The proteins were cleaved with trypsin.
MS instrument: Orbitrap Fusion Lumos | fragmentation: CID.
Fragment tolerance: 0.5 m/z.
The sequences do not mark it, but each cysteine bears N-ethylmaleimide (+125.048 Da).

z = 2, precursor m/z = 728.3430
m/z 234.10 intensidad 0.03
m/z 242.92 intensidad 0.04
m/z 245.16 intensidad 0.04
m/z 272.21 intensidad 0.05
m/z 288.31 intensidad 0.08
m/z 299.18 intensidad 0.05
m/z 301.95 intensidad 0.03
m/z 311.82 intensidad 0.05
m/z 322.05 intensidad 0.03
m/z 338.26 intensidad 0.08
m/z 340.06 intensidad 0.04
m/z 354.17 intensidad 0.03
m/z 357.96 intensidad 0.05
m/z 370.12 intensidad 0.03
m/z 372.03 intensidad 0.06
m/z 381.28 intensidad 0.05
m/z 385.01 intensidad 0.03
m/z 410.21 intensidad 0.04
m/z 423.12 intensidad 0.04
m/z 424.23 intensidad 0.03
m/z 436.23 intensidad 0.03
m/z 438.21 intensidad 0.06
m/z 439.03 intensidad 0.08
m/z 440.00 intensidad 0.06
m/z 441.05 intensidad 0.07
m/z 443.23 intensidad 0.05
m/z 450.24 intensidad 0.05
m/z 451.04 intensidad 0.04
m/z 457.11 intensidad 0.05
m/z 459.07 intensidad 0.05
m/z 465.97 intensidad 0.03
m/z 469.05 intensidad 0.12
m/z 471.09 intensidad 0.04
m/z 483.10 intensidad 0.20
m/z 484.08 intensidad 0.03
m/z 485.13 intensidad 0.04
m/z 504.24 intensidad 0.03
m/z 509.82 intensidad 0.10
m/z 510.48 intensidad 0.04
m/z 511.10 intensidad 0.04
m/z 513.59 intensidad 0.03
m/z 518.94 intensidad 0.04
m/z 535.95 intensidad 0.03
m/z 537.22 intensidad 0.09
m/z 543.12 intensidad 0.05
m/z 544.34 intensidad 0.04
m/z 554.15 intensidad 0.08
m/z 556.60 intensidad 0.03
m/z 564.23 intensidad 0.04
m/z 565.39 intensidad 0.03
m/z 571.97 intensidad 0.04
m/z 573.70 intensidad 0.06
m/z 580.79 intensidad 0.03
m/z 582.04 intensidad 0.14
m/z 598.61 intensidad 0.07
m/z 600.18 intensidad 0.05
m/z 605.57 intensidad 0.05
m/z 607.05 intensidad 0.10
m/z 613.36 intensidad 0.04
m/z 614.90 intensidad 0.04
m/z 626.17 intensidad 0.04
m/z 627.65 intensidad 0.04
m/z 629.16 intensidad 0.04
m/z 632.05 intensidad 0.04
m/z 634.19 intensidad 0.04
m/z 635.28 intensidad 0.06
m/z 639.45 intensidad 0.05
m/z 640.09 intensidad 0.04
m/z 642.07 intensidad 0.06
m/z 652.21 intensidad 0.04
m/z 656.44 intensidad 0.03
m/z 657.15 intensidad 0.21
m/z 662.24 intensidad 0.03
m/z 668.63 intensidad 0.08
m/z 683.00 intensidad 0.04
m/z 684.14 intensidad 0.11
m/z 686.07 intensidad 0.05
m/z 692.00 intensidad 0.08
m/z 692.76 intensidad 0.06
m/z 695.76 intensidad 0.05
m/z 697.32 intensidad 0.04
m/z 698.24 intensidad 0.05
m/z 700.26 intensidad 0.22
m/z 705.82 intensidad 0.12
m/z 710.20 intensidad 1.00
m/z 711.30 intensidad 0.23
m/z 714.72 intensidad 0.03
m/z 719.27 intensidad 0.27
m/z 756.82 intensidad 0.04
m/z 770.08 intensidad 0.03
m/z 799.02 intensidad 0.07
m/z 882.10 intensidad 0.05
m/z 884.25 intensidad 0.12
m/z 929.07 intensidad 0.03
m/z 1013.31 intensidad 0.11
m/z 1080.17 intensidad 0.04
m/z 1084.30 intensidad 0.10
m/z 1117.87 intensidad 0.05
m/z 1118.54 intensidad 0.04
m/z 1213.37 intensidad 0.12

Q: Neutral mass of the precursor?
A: Applying (m/z − 1.00728) × 2 yields 1454.671 Da.

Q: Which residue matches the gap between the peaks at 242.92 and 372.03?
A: Peak-to-peak difference 129.11; matches glutamate (E), residue mass 129.04.

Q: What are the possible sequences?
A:
1) IEEAENLM(ox)ATYR, 99%

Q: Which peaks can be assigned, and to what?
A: y3 (439.03) | y5 (657.15) | y7 (884.25) | y8 (1013.31) | y9 (1084.30) | y10 (1213.37) | y10²⁺ (607.05) | b2 (242.92) | b3 (372.03) | b6 (686.07) | y5-NH3 (640.09) | b5-H2O (554.15) | parent-H2O²⁺ (719.27)

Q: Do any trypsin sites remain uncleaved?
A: No missed cleavages.

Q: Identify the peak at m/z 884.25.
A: The ion at m/z 884.25 is y7, corresponding to the last 7 residues (NLMATYR), charge 1+.

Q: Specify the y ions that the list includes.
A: y3, y5, y7, y8, y9 and y10.

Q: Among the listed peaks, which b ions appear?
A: b2, b3 and b6.